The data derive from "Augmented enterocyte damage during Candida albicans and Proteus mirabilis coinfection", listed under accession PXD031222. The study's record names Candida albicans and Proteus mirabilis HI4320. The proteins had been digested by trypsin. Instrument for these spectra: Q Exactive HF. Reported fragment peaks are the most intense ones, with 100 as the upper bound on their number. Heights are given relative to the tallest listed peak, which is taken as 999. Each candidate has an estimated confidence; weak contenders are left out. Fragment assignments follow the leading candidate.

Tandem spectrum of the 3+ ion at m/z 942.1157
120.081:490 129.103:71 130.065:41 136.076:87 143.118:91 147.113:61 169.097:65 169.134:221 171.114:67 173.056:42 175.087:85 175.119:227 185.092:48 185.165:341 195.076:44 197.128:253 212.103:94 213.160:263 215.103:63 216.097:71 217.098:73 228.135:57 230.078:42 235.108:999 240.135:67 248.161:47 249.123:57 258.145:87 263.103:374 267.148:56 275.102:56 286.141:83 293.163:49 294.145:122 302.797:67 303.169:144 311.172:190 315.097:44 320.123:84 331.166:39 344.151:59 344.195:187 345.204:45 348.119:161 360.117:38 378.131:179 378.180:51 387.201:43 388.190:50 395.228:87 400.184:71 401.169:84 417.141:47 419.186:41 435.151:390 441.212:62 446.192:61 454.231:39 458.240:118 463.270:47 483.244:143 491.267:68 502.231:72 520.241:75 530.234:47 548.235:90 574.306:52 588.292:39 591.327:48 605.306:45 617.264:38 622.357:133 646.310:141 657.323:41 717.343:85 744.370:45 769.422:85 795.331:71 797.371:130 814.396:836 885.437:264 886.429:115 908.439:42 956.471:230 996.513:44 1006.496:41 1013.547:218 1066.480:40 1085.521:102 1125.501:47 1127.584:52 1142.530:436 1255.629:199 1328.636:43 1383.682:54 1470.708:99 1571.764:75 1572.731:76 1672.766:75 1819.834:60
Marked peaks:
120.081: imm. F
136.076: imm. Y
143.118: int GI-CO
169.097: int AP
169.134: int PV-CO
171.114: int GI
173.056: int DG
175.119: y1
197.128: int PV
212.103: int NP
216.097: int SQ
228.135: int IN
235.108: a2
240.135: int AAP
249.123: int FT
263.103: b2
286.141: int DGI
311.172: int NPV
320.123: int FDG
344.195: int PVF
360.117: b3-H2O
378.131: b3
400.184: int DGIN
417.141: b4-H2O
435.151: b4
458.240: int NPVF
483.244: y4
491.267: int PVFF
520.241: a5
530.234: b5-H2O
548.235: b5
646.310: y5
717.343: y6
797.371: y7-NH3
814.396: y7
885.437: y8
956.471: y9
1085.521: y10
1125.501: y11-NH3
1142.530: y11
1255.629: y12
1383.682: y13
1470.708: y14
1571.764: y15
Sequences that fit:
1. DFDGINPVFFTTSQLGEAAPAYGNHR - confident, 99%
Mods: none
Monoisotopic mass: 2823.3253 Da
Mass error: +0.0 ppm
Share of listed intensity explained: 65%
Cleavages seen: 17 of 25
From protein: Aspartate-semialdehyde dehydrogenase (asd, B4F0U9)
Residues: 26-51
Organism: Proteus mirabilis
Measured neutral mass: 2823.325 Da
Order taken from the database: D1-F2, N6-T11, G23-H25
Probable co-eluting peptide: VIVDESNNPFFGGLFTK [z=2] - y1 147.113, b2 213.160, y2 248.161, y3 395.228, y6 622.357, y7 769.422, y9 1013.547, y10 1127.584, y14 1572.731